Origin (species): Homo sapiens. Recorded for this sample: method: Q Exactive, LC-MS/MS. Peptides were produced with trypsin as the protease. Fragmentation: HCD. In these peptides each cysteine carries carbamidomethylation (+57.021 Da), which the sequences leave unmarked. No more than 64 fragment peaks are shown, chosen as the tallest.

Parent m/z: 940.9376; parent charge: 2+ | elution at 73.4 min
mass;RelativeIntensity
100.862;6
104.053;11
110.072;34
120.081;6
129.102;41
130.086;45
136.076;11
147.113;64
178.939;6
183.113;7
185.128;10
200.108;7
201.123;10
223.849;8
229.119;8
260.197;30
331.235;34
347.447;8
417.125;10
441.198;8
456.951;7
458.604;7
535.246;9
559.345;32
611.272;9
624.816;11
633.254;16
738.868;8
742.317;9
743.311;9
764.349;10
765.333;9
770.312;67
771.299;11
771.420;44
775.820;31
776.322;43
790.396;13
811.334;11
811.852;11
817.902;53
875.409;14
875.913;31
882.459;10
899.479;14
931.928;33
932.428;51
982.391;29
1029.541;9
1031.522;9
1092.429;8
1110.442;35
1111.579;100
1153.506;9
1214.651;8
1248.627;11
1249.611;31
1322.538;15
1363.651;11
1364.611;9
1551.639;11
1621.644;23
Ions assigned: 147.113 = y1 +K, 260.197 = y2 +I, 331.235 = y3 +A, 559.345 = y5 +LD, 771.420 = y7 +PD, 899.479 = y8 +Q, 1111.579 = y10 +PD, 1248.627 = y11 +H, 624.816 = y11++, 1363.651 = y12 +D, 738.868 = y13++ +L, 817.902 = y15++ +GT, 875.409 = y16++ +N(deam), 633.254 = b6, 770.312 = b7 +H, 982.391 = b9 +PD, 1110.442 = b10 +Q, 1322.538 = b12 +PD, 775.820 = b14++ +LD, 811.334 = b15++ +A, 129.102 = y1-H2O, 130.086 = y1-NH3, 882.459 = y8-NH3, 1092.429 = b10-H2O, 742.317 = a7, 931.928 = parent-H2O++, 932.428 = parent-NH3++, 185.128 = int AI, 201.123 = int LD-CO, 229.119 = int LD, 441.198 = int PDLD, 104.053 = Imm-M, 110.072 = Imm-H, 776.322 = b14++ isotope
Leading candidate: MN(deam)GTLDHPDQPDLDAIK, confident
Mods: deamidation on N2 | Molecular formula: C79H125N21O30S | Monoisotopic mass: 1879.8622 Da | Intensity explained: 76% | Source protein: CUGBP Elav-like family member 1 (CELF1, Q92879) | Protein positions: 1-17 | Taxon: Homo sapiens | Precursor neutral mass: 1879.861 Da | Residues whose order the peaks leave open: G3-T4, P8-D9, P11-D12, L13-D14